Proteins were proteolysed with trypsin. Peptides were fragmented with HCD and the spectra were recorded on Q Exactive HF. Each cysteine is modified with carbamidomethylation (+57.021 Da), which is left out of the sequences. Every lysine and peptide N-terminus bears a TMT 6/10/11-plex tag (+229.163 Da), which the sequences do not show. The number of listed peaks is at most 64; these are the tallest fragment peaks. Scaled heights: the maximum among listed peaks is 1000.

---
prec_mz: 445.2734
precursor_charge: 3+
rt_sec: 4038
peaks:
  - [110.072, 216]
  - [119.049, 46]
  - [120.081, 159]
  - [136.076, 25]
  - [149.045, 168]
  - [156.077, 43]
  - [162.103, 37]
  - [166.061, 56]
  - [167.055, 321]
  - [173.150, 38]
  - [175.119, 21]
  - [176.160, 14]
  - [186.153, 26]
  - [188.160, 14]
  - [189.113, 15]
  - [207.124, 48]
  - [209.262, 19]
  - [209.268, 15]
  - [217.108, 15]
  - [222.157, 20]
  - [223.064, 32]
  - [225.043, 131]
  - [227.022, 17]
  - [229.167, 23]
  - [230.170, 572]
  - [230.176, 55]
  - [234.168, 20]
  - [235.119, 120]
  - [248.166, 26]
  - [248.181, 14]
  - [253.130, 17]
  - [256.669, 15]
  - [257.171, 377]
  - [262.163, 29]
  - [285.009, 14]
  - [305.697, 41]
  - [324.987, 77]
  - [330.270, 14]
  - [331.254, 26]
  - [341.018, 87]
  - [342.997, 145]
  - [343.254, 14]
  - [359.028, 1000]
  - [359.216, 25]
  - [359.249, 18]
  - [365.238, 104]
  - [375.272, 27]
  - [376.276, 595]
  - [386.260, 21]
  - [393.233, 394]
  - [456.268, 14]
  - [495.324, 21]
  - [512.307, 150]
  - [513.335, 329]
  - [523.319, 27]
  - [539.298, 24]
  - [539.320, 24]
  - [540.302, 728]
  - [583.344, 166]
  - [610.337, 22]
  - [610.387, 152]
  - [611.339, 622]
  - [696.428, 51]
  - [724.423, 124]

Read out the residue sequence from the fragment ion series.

Precursor m/z 445.2734, charge 3+, neutral mass 1332.798 Da.

y series (read from the C-terminus; start 19.018, water plus a proton):
y1 376.276: +357.258 = K(+229.16)
y2 513.335: +137.059 = H
y3 610.387: +97.052 = P
Difference between MH+ and the last y ion: 723.42 = residues not identified by this step

b ladder (N-terminus first), start = proton (1.007):
b1 393.233: +392.226 = Y with the terminal +229.16
b2 540.302: +147.069 = F
b3 611.339: +71.037 = A
b4 724.423: +113.084 = L/I
Delta (MH+ - H2O - last b): 591.37 = residues not identified by this step

Calculated mass 1332.796 Da; matched peptide YFALPHK. The ladders do not distinguish L from I.

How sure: very strong
Fragment annotation: {"540.302": "b2", "611.339": "b3", "376.276": "y1", "230.170": "whole tag", "393.233": "b1", "257.171": "y2++", "513.335": "y2", "110.072": "H immonium", "583.344": "a3", "120.081": "F immonium", "610.387": "y3", "512.307": "a2", "724.423": "b4", "235.119": "int(PH)", "365.238": "a1", "696.428": "a4", "207.124": "int(PH-CO)", "305.697": "y3++", "136.076": "Y immonium", "495.324": "y2-H2O", "359.249": "y1-NH3"}